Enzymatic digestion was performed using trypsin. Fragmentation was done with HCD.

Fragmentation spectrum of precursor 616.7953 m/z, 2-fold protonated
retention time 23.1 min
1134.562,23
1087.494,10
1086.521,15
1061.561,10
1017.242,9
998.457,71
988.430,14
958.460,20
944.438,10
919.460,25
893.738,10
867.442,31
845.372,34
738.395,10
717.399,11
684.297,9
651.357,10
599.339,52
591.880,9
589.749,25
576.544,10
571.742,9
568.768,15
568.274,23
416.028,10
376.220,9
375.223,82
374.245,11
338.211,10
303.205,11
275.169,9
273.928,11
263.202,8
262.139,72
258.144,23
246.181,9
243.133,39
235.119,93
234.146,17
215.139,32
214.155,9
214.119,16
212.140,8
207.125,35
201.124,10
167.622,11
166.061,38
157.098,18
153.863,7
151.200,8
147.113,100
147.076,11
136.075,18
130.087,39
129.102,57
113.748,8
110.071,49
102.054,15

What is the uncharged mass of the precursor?
It comes to 1231.576 Da, via (m/z − 1.00728) × 2.

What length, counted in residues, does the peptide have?
The peptide is 11 residues long.

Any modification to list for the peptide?
Modifications to report: none.

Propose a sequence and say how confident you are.
* PHMESYNAGVK, 90%

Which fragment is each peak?
102.054 immonium E
110.071 immonium H
129.102 y1-H2O
130.087 y1-NH3
136.075 immonium Y
147.113 y1
207.125 a2
235.119 b2
246.181 y2
303.205 y3
374.245 y4
568.274 y10(2+)
651.357 y6
738.395 y7
867.442 y8
998.457 y9

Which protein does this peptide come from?
Prolyl 3-hydroxylase 2 (P3H2, Q8IVL5), residues 209 to 219.

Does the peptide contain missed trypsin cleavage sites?
No.